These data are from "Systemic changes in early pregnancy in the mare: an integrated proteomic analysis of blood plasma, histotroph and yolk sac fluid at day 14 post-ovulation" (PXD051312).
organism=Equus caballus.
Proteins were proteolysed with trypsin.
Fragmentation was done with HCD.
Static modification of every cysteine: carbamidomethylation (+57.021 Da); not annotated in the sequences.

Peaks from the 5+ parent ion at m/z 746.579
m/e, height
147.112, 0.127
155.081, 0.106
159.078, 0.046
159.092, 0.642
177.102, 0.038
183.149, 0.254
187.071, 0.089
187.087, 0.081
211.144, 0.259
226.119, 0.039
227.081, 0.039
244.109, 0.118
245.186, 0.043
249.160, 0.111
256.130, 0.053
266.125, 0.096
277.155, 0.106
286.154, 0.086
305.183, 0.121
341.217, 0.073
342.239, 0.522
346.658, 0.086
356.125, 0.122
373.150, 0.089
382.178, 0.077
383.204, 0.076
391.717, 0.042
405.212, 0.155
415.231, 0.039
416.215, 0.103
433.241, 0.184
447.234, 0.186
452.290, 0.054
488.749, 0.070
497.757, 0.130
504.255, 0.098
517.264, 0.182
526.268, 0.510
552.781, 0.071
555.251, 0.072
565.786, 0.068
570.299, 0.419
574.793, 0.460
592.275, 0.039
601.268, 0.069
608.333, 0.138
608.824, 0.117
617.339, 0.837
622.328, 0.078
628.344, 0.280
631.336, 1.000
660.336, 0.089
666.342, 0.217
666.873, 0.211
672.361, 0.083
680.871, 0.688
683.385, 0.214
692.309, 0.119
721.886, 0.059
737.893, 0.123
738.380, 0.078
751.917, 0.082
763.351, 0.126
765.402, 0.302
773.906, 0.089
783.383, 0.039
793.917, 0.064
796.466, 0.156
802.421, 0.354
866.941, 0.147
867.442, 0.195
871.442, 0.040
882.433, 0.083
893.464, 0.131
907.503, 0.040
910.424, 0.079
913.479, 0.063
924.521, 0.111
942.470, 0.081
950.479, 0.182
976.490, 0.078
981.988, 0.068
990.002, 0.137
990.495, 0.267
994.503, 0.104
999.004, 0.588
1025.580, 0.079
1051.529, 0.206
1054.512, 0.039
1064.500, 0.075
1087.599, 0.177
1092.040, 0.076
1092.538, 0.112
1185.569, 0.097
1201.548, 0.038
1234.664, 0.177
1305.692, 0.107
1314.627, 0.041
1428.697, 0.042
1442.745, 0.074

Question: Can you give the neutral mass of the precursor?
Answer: Evaluating 5 × (m/z − 1.00728) gives 3727.859 Da.

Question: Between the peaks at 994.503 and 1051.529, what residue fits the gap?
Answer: It works out to 57.026, which fits glycine (G) (residue mass 57.021).

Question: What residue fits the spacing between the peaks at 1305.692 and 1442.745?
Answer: The spacing comes out at 137.053. That corresponds to histidine (H), residue mass 137.059.

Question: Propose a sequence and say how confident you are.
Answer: {"SGIRVDHQTGPIVWGEPGTNGQHAFYQLIHQGTK": "99%"}

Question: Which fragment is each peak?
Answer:
147.112: y1
155.081: internal GP
159.078: internal TG
159.092: imm. W
183.149: internal PI-28
187.071: internal GE
211.144: internal PI
244.109: internal WG
256.130: internal TGP
266.125: internal HQ
286.154: internal VW
305.183: y3
373.150: internal WGE
382.178: internal AFY
383.204: b7(2+)
405.212: internal YQL
415.231: y4-18
416.215: y4-17
433.241: y4
447.234: b8(2+)
488.749: b9-18(2+)
497.757: b9(2+)
517.264: b10-18(2+)
526.268: b10(2+)
555.251: internal PGTNGQ
565.786: b11-18(2+)
570.299: y5
574.793: b11(2+)
608.824: y10-18(2+)
622.328: b12-18(2+)
628.344: b6
631.336: b12(2+)
666.342: y18(3+)
672.361: b13-17(2+)
680.871: b13(2+)
683.385: y6
721.886: y12(2+)
765.402: b7
773.906: b14(2+)
793.917: b15-17(2+)
796.466: y7
802.421: b15(2+)
866.941: b16(2+)
867.442: b16(2+) 13C
871.442: y15(2+)
893.464: b8
907.503: y8-17
924.521: y8
950.479: y17(2+)
976.490: b9-18
990.002: y18-18(2+)
990.495: y18-17(2+)
994.503: b9
999.004: y18(2+)
1051.529: b10
1054.512: y19-18(2+)
1087.599: y9
1092.040: y20(2+)
1092.538: y20(2+) 13C
1234.664: y10
1305.692: y11
1442.745: y12

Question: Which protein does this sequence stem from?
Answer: Glucose-6-phosphate isomerase (GPI, A0A9L0SXU9), residues 455 to 488 (other genes whose proteins hold it: 1).

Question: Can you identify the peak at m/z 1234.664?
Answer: The peak at m/z 1234.664 comes from y10, that is, the last 10 residues (FYQLIHQGTK), charge 1+.